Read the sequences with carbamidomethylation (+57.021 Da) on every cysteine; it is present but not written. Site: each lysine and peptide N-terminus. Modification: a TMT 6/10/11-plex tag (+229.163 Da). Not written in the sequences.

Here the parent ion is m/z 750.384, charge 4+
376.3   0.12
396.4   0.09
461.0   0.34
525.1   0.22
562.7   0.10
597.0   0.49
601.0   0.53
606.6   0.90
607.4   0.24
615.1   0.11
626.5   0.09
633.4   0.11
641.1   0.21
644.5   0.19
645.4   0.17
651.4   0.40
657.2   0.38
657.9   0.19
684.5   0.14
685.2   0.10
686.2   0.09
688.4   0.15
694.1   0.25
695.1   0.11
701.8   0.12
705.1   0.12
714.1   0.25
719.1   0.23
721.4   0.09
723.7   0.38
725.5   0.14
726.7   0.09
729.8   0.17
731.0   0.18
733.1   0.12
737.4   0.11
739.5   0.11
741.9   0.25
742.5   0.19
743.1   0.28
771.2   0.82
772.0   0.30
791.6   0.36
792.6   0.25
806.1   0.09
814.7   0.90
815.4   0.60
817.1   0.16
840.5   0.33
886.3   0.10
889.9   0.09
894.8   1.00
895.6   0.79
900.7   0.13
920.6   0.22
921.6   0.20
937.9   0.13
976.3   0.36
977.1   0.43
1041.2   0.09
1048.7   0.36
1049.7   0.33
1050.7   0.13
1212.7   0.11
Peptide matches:
- TVTLFEQYCSGGNPFEIQANHK, secure
Formula: C128[13C]8H206N32[15N]2O40S
Calculated monoisotopic mass: 2997.5060 Da
Bond coverage: 10 of 21
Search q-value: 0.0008
Neutral mass: 2997.507 Da
Ions assigned:
y14^2 894.8
y13^2 814.7
y12^2 771.2
y14^3 597.0
y15^3 651.4
y15^2 976.3
b5 791.6
b7 1048.7
y10^2 714.1
b6 920.6
b4 644.5
y11^2 742.5
y1 376.3
b4-18 626.5

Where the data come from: The sample under study is from Homo sapiens. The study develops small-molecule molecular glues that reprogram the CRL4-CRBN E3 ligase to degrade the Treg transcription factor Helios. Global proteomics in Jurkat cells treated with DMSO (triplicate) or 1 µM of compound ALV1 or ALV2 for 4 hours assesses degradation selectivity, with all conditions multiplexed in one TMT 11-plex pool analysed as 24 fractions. Sample conditions: run type: fraction series; strain: Jurkat; material: cells; health: T-cell acute lymphoblastic leukemia cell line; time: 4 hours; tmt channels: vehicle (DMSO) x3, ALV1 1 µM, ALV2 1 µM; fraction: 14. The digestion used trypsin. Recorded with CID fragmentation (instrument: Orbitrap Fusion Lumos). Low-resolution MS/MS; allow 0.5 m/z on fragment masses.